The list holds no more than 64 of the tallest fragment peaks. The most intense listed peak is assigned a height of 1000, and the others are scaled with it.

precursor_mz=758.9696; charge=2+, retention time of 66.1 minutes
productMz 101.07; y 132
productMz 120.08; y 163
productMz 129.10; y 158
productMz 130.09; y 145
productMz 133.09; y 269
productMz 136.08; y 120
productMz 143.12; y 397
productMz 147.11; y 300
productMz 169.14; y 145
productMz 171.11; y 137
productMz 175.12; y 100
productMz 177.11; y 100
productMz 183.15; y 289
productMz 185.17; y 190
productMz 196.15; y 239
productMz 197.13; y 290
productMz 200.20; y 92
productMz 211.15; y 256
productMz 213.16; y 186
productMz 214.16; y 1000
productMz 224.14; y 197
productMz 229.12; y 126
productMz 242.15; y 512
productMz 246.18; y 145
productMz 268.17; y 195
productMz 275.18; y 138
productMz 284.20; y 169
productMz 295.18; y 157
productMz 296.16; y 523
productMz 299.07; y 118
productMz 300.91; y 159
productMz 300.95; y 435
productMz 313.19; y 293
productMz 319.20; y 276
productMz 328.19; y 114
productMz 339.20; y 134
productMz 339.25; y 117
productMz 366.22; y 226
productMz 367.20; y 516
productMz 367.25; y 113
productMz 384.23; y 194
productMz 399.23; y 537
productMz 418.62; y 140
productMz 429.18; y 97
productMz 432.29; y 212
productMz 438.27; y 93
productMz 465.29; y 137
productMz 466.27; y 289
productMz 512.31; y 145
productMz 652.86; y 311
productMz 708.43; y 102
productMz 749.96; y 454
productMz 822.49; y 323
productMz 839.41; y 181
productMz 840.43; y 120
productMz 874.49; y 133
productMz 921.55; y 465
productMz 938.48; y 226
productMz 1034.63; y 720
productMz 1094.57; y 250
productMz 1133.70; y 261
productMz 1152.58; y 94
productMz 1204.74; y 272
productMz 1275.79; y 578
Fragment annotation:
  147.11 y1 +K
  319.20 y3 +TA
  432.29 y4 +L
  708.43 y6 +YL
  822.49 y7 +N
  921.55 y8 +V
  1034.63 y9 +L
  1133.70 y10 +V
  1204.74 y11 +A
  1275.79 y12 +A
  242.15 b2 +QI
  313.19 b3 +A
  384.23 b4 +A
  129.10 y1-H2O
  130.09 y1-NH3
  224.14 b2-H2O
  295.18 b3-H2O
  296.16 b3-NH3
  366.22 b4-H2O
  367.20 b4-NH3
  465.29 b5-H2O
  466.27 b5-NH3
  101.07 a1
  214.16 a2
  749.96 p-H2O++
  143.12 internal-AV-CO
  171.11 internal-AV
  185.17 internal-VL-CO
  213.16 internal-VL
  284.20 internal-AVL
  136.08 immonium Y
Peptide: QIAAVLVNYLLTAK
Estimated probability: 0.99
Other candidates: -
PTMs: none; Calculated monoisotopic mass: 1515.9025 Da; Mass error: +14.6 ppm; Intensity explained: 61%; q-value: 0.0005; Neutral mass: 1515.925 Da

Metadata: Sample details: material: bacterial cells; medium: meat simulation medium; time: exponential growth phase. The protease used was trypsin. Spectra were recorded on Q Exactive HF-X using HCD fragmentation.